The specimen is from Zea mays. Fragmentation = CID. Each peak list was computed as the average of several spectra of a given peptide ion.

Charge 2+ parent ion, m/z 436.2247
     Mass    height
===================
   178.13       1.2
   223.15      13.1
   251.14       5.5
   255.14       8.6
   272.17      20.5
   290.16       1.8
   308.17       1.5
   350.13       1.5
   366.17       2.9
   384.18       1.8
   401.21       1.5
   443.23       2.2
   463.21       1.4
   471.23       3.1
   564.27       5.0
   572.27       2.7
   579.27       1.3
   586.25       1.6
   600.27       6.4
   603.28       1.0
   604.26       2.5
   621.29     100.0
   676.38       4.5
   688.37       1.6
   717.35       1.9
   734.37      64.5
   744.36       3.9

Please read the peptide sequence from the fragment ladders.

Precursor record: m/z 436.2247 | charge 2+ | neutral mass 870.435 Da.

Starting from water plus a proton (19.018), the y series reads from the C-terminus:
y2 272.17: +253.15 = possibly P + R (order not shown)
y3 401.21: +129.04 = E
y4 564.27: +163.06 = Y
y5 621.29: +57.02 = G
y6 734.37: +113.08 = L/I
Remainder from the last y ion to MH+: 137.07 = H

b ladder as read from the N-terminus, with a proton (1.007) as the base:
b2 251.14: +250.13 = possibly H + L/I (order not shown)
b3 308.17: +57.03 = G
b4 471.23: +163.06 = Y
b5 600.27: +129.04 = E
MH+ less water exceeds the last b ion by 253.16, corresponding to possibly P + R (order not shown)

From these steps alone: HLGYE(253.15 Da). I and L are not distinguished.

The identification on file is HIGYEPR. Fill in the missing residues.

PR accounts for the 253.15 gap (calc. 253.154).
The peptide's calculated mass is 870.435 Da.

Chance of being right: 99%
Ions assigned: 272.17 (y2 +PR), 401.21 (y3 +E), 564.27 (y4 +Y), 621.29 (y5 +G), 734.37 (y6 +I), 251.14 (b2 +HI), 308.17 (b3 +G), 471.23 (b4 +Y), 600.27 (b5 +E), 255.14 (y2-NH3), 384.18 (y3-NH3), 603.28 (y5-H2O), 604.26 (y5-NH3), 717.35 (y6-NH3), 290.16 (b3-H2O), 223.15 (a2), 443.23 (a4), 572.27 (a5), 350.13 (int(GYE)), 463.21 (int(IGYE))